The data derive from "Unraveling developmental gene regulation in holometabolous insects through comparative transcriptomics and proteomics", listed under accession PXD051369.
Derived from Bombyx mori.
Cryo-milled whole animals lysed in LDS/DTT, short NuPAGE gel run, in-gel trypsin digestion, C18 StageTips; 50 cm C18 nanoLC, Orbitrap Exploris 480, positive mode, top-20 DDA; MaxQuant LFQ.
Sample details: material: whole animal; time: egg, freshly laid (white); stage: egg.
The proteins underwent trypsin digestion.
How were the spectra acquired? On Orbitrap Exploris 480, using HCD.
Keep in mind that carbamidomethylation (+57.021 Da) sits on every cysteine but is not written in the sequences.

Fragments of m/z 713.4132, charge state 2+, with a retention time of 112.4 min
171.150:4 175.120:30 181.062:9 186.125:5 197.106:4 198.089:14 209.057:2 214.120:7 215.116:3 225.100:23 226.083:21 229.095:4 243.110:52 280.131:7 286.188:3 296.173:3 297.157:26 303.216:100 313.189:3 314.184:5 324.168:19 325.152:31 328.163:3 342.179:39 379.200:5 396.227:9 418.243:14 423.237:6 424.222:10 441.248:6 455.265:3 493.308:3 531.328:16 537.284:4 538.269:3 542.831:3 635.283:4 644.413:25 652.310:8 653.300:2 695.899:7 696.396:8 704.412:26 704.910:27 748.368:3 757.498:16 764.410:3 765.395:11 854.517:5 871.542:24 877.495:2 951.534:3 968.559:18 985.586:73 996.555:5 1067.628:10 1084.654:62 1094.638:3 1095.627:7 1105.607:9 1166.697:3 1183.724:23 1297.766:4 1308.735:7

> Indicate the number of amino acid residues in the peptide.
Residue count: 12.

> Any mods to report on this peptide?
None to report.

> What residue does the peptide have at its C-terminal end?
R, arginine.

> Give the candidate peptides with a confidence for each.
QNVVNNLIIDKR
How sure: 99%

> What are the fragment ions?
175.120: y1 | 303.216: y2 | 418.243: y3 | 531.328: y4 | 644.413: y5 | 757.498: y6 | 871.542: y7 | 985.586: y8 | 1084.654: y9 | 542.831: y9(2+) | 1183.724: y10 | 1297.766: y11 | 243.110: b2 | 342.179: b3 | 441.248: b4 | 286.188: y2-NH3 | 854.517: y7-NH3 | 968.559: y8-NH3 | 1067.628: y9-NH3 | 1166.697: y10-NH3 | 225.100: b2-H2O | 226.083: b2-NH3 | 324.168: b3-H2O | 325.152: b3-NH3 | 423.237: b4-H2O | 424.222: b4-NH3 | 537.284: b5-H2O | 538.269: b5-NH3 | 652.310: b6-NH3 | 764.410: b7-H2O | 765.395: b7-NH3 | 877.495: b8-H2O | 1105.607: b10-H2O | 215.116: a2 | 314.184: a3 | 704.412: p-H2O(2+) | 704.910: p-NH3(2+) | 186.125: internal-NV-CO | 214.120: internal-NV | 229.095: internal-NN | 313.189: internal-NVV | 328.163: internal-VNN | 455.265: internal-NNLI

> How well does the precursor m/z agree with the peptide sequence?
The computed m/z is 713.4123; the error is therefore +1.3 ppm.

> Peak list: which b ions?
b2, b3 and b4.